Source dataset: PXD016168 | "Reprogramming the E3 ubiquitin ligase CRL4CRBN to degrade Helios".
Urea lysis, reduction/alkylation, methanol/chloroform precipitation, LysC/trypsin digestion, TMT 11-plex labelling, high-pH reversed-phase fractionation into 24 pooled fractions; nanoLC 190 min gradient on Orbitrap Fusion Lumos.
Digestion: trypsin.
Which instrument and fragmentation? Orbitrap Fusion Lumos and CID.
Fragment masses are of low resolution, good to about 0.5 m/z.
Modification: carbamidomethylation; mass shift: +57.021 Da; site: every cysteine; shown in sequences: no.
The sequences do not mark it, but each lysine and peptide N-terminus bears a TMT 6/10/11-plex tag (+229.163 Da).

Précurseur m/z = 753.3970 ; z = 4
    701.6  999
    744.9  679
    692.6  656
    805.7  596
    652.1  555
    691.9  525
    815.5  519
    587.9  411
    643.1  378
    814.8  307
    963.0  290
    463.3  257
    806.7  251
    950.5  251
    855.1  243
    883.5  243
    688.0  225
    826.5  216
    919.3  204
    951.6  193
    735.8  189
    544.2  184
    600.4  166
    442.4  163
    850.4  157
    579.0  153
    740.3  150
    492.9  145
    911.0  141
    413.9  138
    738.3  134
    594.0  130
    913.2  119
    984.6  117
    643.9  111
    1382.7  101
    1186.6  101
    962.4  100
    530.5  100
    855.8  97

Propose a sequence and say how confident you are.
DGLASYNHSQVVQPVTTTGPEHSK
Probability: 0.99

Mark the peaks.
701.6	b11++
805.7	y13++
652.1	b10++
691.9	y11++
587.9	b9++
814.8	b13++
463.3	y2
950.5	b7
883.5	y6
688.0	y17+++
826.5	y5
919.3	y15++
951.6	b7 M+1
544.2	b8++
600.4	y3
442.4	y6++
850.4	b22+++
492.9	y7++
413.9	y5++
594.0	y9++
913.2	b15++
984.6	y7
1382.7	y11
1186.6	y9
962.4	y16++

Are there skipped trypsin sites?
No missed cleavages.